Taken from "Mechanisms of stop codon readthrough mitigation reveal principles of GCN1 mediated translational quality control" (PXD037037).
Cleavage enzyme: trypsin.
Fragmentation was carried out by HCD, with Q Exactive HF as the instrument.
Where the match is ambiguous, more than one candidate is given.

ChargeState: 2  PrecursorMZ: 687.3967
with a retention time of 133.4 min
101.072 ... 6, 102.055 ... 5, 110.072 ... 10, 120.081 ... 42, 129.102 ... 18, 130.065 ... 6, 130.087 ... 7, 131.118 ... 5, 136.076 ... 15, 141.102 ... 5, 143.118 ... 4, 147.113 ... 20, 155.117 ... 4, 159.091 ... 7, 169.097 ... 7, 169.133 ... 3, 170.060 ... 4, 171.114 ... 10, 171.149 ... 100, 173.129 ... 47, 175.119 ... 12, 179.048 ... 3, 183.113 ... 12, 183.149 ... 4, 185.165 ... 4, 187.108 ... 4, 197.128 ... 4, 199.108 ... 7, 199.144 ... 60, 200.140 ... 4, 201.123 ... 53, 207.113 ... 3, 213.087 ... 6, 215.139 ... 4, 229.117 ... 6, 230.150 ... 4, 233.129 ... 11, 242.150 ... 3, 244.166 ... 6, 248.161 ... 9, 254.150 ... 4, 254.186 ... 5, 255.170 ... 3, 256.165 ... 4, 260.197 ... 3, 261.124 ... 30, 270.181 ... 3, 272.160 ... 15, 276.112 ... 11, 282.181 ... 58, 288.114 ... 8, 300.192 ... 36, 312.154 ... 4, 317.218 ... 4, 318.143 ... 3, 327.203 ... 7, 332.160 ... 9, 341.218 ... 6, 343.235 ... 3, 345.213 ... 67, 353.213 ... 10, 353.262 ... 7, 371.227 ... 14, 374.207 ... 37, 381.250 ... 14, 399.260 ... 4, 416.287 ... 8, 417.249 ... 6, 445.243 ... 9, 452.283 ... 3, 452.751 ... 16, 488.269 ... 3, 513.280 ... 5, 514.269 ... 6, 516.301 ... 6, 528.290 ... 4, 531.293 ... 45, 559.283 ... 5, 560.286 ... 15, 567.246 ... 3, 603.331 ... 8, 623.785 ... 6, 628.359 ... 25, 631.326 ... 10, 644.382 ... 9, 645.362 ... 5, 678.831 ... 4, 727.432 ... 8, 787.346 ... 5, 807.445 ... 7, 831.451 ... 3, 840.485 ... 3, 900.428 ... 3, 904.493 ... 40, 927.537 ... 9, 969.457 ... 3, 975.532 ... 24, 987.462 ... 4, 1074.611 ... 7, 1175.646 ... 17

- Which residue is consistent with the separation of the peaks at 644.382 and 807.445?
  The difference is 163.063, which corresponds to tyrosine (Y), residue mass 163.063.

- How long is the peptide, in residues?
  Peptide length = 12 residues.

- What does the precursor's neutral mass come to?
  The calculation (m/z − 1.00728) × 2 returns 1372.779 Da.

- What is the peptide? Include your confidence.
  VVTVAPYIWPTK - high

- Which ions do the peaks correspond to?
  129.10 y1-18; 130.09 y1-17; 136.08 immonium Y; 141.10 internal AP-28; 143.12 internal VA-28; 147.11 y1; 159.09 immonium W; 169.10 internal AP; 171.11 internal VA; 171.15 a2; 173.13 internal VT-28; 183.11 internal VT-18; 199.11 internal PT; 199.14 b2; 201.12 internal VT; 230.15 y2-18; 233.13 internal PY-28; 248.16 y2; 254.15 internal TVA-18; 261.12 internal PY; 272.16 internal TVA; 282.18 b3-18; 300.19 b3; 327.20 y3-18; 332.16 internal APY; 345.21 y3; 371.23 internal VTVA; 374.21 internal PYI; 381.25 b4-18; 399.26 b4; 445.24 internal APYI; 452.28 b5-18; 452.75 y7(2+); 488.27 y8(2+); 513.28 y4-18; 514.27 y4-17; 531.29 y4; 560.29 internal PYIW; 644.38 y5; 807.45 y6; 904.49 y7; 975.53 y8; 1175.65 y10

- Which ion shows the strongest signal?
  m/z 171.149 is labelled a2, which refers to the first 2 residues (VV), charge 1+, minus CO.